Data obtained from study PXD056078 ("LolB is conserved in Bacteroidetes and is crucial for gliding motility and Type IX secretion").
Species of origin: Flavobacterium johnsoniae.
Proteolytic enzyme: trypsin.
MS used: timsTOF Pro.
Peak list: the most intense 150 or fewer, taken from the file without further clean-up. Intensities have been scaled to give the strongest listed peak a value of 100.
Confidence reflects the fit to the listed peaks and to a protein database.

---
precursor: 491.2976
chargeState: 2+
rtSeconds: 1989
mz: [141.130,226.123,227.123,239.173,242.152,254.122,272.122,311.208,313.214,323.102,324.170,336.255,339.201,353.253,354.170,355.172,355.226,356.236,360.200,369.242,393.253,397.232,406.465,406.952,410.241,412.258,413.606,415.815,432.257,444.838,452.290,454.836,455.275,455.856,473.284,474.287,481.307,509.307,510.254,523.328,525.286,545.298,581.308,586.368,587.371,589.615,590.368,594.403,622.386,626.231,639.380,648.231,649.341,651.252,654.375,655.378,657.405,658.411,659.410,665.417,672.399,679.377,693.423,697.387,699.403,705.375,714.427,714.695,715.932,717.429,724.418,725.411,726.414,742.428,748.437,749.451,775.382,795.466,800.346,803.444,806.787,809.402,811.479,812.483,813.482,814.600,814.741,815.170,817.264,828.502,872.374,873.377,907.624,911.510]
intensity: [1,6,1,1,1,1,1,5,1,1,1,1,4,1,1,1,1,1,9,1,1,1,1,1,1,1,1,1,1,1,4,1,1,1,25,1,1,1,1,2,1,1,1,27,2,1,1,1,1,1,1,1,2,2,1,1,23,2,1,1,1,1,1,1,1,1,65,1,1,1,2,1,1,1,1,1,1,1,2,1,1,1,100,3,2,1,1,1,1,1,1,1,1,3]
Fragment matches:
360.200 y3 +ANR
473.284 y4 +L
586.368 y5 +I
657.405 y6 +A
714.427 y7 +G
811.479 y8 +P
509.307 b6
455.275 y4-H2O
242.152 internal-GAI
339.201 internal-LPGA
412.258 internal-ILAN
452.290 internal-PGAIL
523.328 internal-PGAILA
474.287 y4 isotope
587.371 y5 isotope
658.411 y6 isotope
659.410 y6 2nd isotope
812.483 y8 isotope
813.482 y8 2nd isotope
Likeliest peptide: GLPGAILANR
Match confidence: 0.99
Lower-ranked matches: none
Molecular formula: C43H76N14O12
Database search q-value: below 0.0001
Organism: Flavobacterium johnsoniae
Precursor neutral mass: 980.581 Da
Residues whose order the peaks leave open: G1-L2, A8-R10